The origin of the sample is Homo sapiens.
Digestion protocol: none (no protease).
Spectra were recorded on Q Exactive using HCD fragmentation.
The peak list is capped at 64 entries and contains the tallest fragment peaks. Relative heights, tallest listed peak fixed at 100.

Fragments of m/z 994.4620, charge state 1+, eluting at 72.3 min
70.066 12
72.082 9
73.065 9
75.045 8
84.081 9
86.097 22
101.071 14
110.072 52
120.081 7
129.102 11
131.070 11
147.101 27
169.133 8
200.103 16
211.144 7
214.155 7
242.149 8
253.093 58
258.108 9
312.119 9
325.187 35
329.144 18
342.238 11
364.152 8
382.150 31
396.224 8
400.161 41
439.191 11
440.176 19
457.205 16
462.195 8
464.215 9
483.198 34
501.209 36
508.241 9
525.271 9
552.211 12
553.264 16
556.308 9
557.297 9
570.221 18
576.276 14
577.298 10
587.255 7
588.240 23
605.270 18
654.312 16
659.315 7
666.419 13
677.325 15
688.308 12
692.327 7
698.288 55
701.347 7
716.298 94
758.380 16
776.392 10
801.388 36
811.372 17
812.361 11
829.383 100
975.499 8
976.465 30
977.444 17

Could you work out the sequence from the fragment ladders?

The precursor has m/z 994.4620 and charge 1+, which gives a neutral mass of 993.455 Da.

b ladder, read from the N-terminal end, beginning with a proton (1.007):
b2 253.093: +252.086 = a gap, perhaps D + H
b3 400.161: +147.068 = F
b4 501.209: +101.048 = T
b5 588.240: +87.031 = S
b6 716.298: +128.058 = Q
b7 829.383: +113.085 = L/I
How far from the last b ion to MH+ minus water? 147.07 = F

Partial sequence: [gap 252.086]FTSQLF. I and L are not distinguished.

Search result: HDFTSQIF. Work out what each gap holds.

HD accounts for the 252.086 gap (calc. 252.086).
The peptide's calculated mass is 993.456 Da.

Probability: 0.98
What each peak is:
- b2, 253.093
- b3, 400.161
- b4, 501.209
- b5, 588.240
- b6, 716.298
- b7, 829.383
- y5-H2O, 577.298
- b4-H2O, 483.198
- b6-H2O, 698.288
- b7-H2O, 811.372
- b7-NH3, 812.361
- a6, 688.308
- a7, 801.388
- parent-NH3, 977.444
- int. QI-CO, 214.155
- int. QI, 242.149
- int. DFT, 364.152
- int. FTSQ, 464.215
- Imm-L/I, 86.097
- Imm-Q, 101.071
- Imm-H, 110.072
- Imm-F, 120.081